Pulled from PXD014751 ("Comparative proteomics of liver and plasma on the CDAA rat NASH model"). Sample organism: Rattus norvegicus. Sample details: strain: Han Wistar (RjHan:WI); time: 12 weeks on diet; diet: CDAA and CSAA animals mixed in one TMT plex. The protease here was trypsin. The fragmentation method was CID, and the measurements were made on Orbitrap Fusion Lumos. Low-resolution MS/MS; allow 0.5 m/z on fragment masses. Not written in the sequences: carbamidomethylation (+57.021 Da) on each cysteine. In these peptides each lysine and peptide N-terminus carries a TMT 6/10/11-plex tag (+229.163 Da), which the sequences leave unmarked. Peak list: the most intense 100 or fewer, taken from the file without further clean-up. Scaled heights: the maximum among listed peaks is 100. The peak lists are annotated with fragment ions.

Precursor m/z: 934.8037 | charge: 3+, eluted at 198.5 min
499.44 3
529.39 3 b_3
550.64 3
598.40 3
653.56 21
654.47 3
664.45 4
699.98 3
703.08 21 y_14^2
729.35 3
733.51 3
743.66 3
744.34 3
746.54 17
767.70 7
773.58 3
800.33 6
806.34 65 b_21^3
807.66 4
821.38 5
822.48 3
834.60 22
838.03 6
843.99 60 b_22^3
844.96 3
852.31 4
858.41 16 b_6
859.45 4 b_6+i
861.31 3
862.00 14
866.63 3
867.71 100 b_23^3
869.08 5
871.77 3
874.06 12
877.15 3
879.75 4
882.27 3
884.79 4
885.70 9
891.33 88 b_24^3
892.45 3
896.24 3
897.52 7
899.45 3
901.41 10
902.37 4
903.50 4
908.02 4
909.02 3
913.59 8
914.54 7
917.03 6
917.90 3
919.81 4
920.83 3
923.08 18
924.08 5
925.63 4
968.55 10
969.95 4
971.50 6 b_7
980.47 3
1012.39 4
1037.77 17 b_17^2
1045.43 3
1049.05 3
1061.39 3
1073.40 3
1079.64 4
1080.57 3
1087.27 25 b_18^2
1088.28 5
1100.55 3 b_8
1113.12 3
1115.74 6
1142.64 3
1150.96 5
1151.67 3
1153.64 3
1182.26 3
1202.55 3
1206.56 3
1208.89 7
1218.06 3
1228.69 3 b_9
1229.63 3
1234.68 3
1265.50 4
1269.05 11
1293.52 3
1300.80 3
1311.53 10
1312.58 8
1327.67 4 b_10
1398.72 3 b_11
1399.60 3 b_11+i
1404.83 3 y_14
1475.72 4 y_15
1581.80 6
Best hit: LADDVDLEQVANETHGHVGADLAAL
P(correct): 0.99
Mods: only the fixed ones
Molecular formula: C117[13C]4H193N32[15N]O43
Theoretical neutral mass: 2801.4035 Da
Explained intensity: 50%
Backbone bonds with an ion: 13 of 24
Protein: Transitional endoplasmic reticulum ATPase (Vcp, P46462)
Organism: Rattus norvegicus
Precursor neutral mass: 2801.389 Da
Peptide ends: one end was not made by the enzyme
Order taken from the database: L1-D3, D4-D6, N12-H17, G19-D21